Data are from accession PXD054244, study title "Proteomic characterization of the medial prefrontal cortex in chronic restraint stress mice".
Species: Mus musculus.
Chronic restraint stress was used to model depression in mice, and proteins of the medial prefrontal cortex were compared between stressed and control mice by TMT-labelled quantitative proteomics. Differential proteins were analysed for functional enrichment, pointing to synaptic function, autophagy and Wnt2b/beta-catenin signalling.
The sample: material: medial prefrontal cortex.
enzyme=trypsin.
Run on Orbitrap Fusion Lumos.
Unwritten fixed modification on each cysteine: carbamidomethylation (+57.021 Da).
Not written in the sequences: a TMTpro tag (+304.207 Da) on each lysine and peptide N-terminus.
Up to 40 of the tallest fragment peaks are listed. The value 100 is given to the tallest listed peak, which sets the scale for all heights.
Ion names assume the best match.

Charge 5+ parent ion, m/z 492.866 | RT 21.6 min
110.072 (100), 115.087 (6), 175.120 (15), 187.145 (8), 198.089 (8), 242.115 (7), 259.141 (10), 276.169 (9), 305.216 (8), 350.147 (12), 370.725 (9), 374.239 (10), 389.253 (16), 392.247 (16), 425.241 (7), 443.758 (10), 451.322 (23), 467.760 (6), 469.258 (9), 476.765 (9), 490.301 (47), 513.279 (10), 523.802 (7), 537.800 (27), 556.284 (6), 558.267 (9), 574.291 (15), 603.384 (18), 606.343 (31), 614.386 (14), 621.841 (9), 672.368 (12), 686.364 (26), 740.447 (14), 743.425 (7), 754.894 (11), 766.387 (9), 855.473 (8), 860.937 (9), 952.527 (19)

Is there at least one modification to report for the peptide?
No modification to report.

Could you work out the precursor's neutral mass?
A neutral mass of 2459.294 Da follows from (m/z − 1.00728) × 5.

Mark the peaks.
- y1 +R, 175.120
- y2 +T, 276.169
- y3 +I, 389.253
- y4 +T, 490.301
- y5 +L, 603.384
- y6 +H, 740.447
- y6++, 370.725
- y7 +D, 855.473
- y8 +P, 952.527
- y8++, 476.765
- b1 +S, 392.247
- b3 +VD, 606.343
- b5++ +SR, 425.241
- b7++ +PQ, 537.800
- b9++ +PA, 621.841
- b10++ +E, 686.364
- b11++ +H, 754.894
- b13++ +PD, 860.937
- b13+++, 574.291
- y2-NH3, 259.141
- y8-H2O++, 467.760
- int. HPD, 350.147
- imm. H, 110.072
- cleaved tag, 305.216

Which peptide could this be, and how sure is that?
SVDSRPQPAEHPDHLTITR, probability 99%